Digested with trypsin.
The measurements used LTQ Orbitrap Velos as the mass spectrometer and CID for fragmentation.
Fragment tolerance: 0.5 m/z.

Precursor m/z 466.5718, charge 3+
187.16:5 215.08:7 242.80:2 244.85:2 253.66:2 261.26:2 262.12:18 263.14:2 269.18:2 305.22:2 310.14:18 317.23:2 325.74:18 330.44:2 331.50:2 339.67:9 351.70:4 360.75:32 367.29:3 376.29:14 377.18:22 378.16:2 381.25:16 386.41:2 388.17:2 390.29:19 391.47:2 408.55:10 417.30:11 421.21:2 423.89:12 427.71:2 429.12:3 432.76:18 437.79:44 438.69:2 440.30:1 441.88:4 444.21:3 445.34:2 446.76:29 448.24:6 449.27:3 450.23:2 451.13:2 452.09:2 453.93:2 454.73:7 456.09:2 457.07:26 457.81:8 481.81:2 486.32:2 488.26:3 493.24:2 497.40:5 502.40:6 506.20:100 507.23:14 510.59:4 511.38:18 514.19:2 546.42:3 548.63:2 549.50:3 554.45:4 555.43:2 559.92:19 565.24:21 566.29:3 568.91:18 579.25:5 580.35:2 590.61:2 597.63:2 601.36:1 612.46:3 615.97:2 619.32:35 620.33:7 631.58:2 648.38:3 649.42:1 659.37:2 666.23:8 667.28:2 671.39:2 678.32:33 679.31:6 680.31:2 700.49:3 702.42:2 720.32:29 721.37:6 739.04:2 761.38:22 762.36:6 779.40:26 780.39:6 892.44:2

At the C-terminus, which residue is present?
Arginine, written R.

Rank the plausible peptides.
VGHDGVITIEDSR
Match confidence: confident

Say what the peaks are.
y2 +SR (262.12); y3 +D (377.18); y4 +E (506.20); y5 +I (619.32); y5^2 (310.14); y6 +T (720.32); y6^2 (360.75); y7^2 +I (417.30); b6 (565.24); b7 +I (678.32); b7^2 (339.67); b8 +T (779.40); b8^2 (390.29); b9^2 +I (446.76); b10^2 +E (511.38); b11^2 +D (568.91); b8-H2O (761.38); b9-H2O^2 (437.79); b11-H2O^2 (559.92); b8-H2O^2 or a4 (381.25); y3 13C (378.16); y4 13C (507.23); b6 13C (566.29); y5 13C (620.33); b7 13C (679.31); y6 13C (721.37); b8-H2O 13C (762.36); b8 13C (780.39)

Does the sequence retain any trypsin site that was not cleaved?
There are none.